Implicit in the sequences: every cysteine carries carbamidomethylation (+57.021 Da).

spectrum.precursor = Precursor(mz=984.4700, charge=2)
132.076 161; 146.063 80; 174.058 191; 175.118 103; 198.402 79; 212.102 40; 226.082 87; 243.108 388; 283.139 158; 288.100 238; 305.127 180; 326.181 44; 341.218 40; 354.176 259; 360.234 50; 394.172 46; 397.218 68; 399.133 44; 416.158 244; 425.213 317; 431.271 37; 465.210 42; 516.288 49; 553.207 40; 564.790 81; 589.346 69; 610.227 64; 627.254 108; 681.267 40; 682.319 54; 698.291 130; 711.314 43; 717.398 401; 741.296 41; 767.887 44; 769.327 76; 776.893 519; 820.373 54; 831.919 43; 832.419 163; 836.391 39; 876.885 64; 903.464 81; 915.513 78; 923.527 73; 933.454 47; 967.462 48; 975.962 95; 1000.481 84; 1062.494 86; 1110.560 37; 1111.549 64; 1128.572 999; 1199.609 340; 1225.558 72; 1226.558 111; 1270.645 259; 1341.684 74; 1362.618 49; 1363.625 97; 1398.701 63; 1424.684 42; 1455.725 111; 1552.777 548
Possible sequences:
1) [+42.0106]-MNQPGGAAAPQADGASAAGRK 99%
PTMs: acetylation on the N-terminus | Elemental formula: C79H130N28O29S | Mass error: -1.3 ppm | Cleavages seen: 14 of 20 | From protein: Zinc finger protein 618 (ZNF618, Q5T7W0) | Residues whose order the peaks leave open: P10-Q11, G14-A17, G19-K21
Fragment matches: 360.234 is y_3 +GRK | 431.271 is y_4 +A | 717.398 is y_8 | 832.419 is y_9 +D | 903.464 is y_10 +A | 1128.572 is y_12 +PQ | 564.790 is y_12^2 | 1199.609 is y_13 +A | 1270.645 is y_14 +A | 1341.684 is y_15 +A | 1398.701 is y_16 +G | 1455.725 is y_17 +G | 1552.777 is y_18 +P | 776.893 is y_18^2 | 174.058 is b_1 +[+42.0106]-M | 288.100 is b_2 +N | 416.158 is b_3 +Q | 627.254 is b_6 +PGG | 698.291 is b_7 +A | 769.327 is b_8 +A | 1110.560 is y_12-18 | 1111.549 is y_12-17 | 767.887 is y_18-18^2 | 831.919 is y_19-18^2 | 399.133 is b_3-17 | 553.207 is b_5-17 | 610.227 is b_6-17 | 681.267 is b_7-17 | 146.063 is a_1 | 975.962 is precursor-17^2 | 212.102 is internal PGG | 243.108 is internal NQ | 283.139 is internal QPG | 354.176 is internal PGGAA | 425.213 is internal PGGAAA

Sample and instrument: Origin (species): Homo sapiens. Experimental condition: strain: HEK293; material: cells; extract: total proteome; method: SILAC labelling; fraction: 08. Enzymatic digestion was performed using trypsin. MS2 fragmentation method: HCD.